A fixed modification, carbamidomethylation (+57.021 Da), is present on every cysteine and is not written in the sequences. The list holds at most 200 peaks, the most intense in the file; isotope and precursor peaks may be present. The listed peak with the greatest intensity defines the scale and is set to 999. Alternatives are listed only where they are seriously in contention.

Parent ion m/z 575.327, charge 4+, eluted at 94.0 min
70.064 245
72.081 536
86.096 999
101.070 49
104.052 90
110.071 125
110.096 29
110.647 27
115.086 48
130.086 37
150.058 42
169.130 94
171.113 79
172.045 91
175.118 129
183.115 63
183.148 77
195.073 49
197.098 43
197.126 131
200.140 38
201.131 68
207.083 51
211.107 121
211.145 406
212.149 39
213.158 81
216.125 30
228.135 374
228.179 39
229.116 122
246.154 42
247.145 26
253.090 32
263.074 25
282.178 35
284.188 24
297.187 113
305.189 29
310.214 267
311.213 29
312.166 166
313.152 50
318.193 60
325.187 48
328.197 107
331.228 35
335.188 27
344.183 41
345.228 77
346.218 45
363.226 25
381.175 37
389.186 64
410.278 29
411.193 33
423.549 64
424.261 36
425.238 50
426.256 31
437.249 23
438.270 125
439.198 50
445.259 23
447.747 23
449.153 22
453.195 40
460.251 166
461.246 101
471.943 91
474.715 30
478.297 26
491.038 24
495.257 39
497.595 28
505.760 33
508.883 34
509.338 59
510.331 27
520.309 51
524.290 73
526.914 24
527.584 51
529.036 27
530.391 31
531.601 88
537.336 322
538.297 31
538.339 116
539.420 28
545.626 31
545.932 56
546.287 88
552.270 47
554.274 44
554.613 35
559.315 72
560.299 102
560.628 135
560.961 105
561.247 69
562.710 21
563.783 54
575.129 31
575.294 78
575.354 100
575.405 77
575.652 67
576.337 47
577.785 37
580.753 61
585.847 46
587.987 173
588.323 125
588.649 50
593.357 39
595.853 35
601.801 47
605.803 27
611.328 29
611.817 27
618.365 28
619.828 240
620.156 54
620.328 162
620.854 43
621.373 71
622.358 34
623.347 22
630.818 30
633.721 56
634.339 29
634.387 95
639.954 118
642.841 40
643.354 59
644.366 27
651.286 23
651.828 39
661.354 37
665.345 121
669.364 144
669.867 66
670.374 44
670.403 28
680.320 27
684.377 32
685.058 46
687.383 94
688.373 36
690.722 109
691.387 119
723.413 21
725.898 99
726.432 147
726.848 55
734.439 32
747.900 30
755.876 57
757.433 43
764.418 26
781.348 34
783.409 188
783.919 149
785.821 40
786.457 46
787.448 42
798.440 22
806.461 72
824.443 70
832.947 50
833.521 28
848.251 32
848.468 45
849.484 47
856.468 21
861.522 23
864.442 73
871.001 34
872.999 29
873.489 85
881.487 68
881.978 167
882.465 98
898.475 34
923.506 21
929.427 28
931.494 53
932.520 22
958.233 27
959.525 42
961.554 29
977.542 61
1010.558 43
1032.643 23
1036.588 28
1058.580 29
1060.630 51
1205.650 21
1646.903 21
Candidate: INPLVPVDLVIDHSVQVDVAR, 0.99
Modifications: none
Elemental formula: C103H172N28O31
Calculated monoisotopic mass: 2297.2743 Da
Intensity explained: 51%
Bond coverage: 17 of 20
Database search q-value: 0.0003
Precursor neutral mass: 2297.279 Da
Fragment matches: 70.064 [P immonium], 72.081 [V immonium], 86.096 [L/I immonium], 101.070 [Q immonium], 110.071 [H immonium], 171.113 [internal VA], 175.118 [y1+], 183.148 [internal PL-CO], 197.126 [internal VP], 200.140 [a2+], 211.107 [b2-NH3+], 211.145 [internal PL], 212.149 [internal PL isotope], 213.158 [internal LV], 228.135 [b2+], 229.116 [internal DL], 246.154 [y2+], 297.187 [a3+], 310.214 [internal PLV], 325.187 [b3+], 328.197 [y3-NH3+], 335.188 [y6-H2O++], 345.228 [y3+], 410.278 [a4+], 425.238 [internal PVDL], 437.249 [y8++], 438.270 [b4+], 460.251 [y4+], 520.309 [b5-NH3+], 537.336 [b5+], 538.339 [b5+ isotope], 554.274 [y10-H2O++], 559.315 [y5+], 587.987 [y16+++], 588.323 [y16+++ isotope], 619.828 [y11++], 620.328 [y11++ isotope], 634.387 [b6+], 669.364 [y12++], 669.867 [y12++ isotope], 670.374 [y12++ 2nd isotope], 687.383 [y6+], 725.898 [y13++], 783.409 [y14++], 786.457 [y7+], 806.461 [b15++], 824.443 [y15-NH3++], 832.947 [y15++], 856.468 [y8-NH3+], 873.489 [y8+], 881.487 [y16++], 961.554 [b9+], 977.542 [b18++], 1032.643 [a10+], 1060.630 [b10+], 1646.903 [y15-H2O+]

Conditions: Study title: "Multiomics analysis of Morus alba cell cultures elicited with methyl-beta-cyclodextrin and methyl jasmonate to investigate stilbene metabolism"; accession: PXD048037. Organism: Morus alba. Conditions of this sample: material: suspension culture cells; extract: total protein, phenol extraction, tryptic digest; treatment: control (unelicited); time: 72 h. The digestion used trypsin. Recorded with CID fragmentation (instrument: 6550 iFunnel Q-TOF LC/MS).